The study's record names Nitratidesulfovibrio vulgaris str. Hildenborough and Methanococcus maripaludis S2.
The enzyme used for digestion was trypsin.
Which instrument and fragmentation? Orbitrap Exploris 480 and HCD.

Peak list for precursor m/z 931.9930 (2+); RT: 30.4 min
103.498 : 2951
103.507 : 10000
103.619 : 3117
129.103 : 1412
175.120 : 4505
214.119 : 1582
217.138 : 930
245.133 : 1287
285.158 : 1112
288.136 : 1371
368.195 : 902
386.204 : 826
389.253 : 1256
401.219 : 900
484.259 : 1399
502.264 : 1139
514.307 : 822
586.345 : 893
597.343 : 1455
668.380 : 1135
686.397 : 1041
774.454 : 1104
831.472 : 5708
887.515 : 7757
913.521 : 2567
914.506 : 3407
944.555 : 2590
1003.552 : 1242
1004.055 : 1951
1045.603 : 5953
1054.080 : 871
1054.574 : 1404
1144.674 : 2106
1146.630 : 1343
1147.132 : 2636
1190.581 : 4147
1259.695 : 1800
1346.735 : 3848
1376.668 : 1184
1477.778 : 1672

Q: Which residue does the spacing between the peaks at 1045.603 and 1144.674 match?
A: Peak-to-peak difference 99.071; matches valine (V), residue mass 99.068.

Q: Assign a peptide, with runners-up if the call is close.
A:
  VNATMSDVTLGGNTITIR (firm, 99%)

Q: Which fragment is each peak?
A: 175.120 = y1 | 389.253 = y3 | 774.454 = y7 | 831.472 = y8 | 944.555 = y9 | 1045.603 = y10 | 1144.674 = y11 | 1259.695 = y12 | 1346.735 = y13 | 1477.778 = y14 | 214.119 = b2 | 285.158 = b3 | 386.204 = b4 | 368.195 = b4-H2O